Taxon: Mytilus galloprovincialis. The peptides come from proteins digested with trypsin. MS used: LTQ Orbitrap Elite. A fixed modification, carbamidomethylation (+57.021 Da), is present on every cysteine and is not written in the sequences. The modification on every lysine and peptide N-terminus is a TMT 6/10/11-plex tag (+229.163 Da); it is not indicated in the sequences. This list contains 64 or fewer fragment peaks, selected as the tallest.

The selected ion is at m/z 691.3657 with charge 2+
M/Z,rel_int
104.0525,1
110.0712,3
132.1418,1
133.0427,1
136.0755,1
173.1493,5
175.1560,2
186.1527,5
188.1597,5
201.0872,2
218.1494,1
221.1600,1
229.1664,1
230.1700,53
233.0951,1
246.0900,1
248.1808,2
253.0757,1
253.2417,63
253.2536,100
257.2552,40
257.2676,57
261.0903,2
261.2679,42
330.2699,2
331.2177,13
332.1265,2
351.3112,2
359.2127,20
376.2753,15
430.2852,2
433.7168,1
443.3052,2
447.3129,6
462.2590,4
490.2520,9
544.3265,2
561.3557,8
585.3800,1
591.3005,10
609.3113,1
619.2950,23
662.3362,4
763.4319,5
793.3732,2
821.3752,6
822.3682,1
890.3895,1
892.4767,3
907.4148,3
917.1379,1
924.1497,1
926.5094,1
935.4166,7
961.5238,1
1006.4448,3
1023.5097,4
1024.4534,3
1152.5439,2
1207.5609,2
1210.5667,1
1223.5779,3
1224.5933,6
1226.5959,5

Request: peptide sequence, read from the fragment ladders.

Taking the precursor at m/z 691.3657 with its charge of 2+, we get a neutral mass of 1380.717 Da.

From a start of water plus a proton (19.018), the y ions read from the C-terminal end:
y1 376.2753: +357.2575 = K(+229.16)
y2 447.3129: +71.0376 = A
y3 561.3557: +114.0428 = N
y5 763.4319: +202.0762 = possibly A + M, or D + S, or T + T
y6 892.4767: +129.0448 = E
y7 1023.5097: +131.0330 = M
Last y -> MH+ (whole peptide): 358.21 = E with the terminal +229.16

b fragments, read from the N-terminus, starting with one proton (1.007):
b1 359.2127: +358.2054 = E with the terminal +229.16
b2 490.2520: +131.0393 = M
b3 619.2950: +129.0430 = E
b5 821.3752: +202.0802 = possibly A + M, or T + T
b6 935.4166: +114.0414 = N
b7 1006.4448: +71.0282 = A
From the last b ion to the whole peptide (MH+, less water): 357.27 = K(+229.16)

The steps fix EME(202.0802 Da)NAK, where a mass stands for residues that they leave open.

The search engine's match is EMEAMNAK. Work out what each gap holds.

AM weighs 202.078, for the gap of 202.0802.
Total: 1380.715 Da calculated, 1380.717 Da from the precursor.

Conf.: very high, 99%
Matched peaks:
  104.0525 imm. M
  230.1700 tag ion
  331.2177 a(1)
  332.1265 internal-MEA
  359.2127 b(1)
  376.2753 y(1)
  430.2852 y(2)-NH3
  447.3129 y(2)
  462.2590 a(2)
  490.2520 b(2)
  544.3265 y(3)-NH3
  561.3557 y(3)
  591.3005 a(3)
  619.2950 b(3)
  763.4319 y(5)
  793.3732 a(5)
  821.3752 b(5)
  892.4767 y(6)
  907.4148 a(6)
  935.4166 b(6)
  1006.4448 b(7)
  1023.5097 y(7)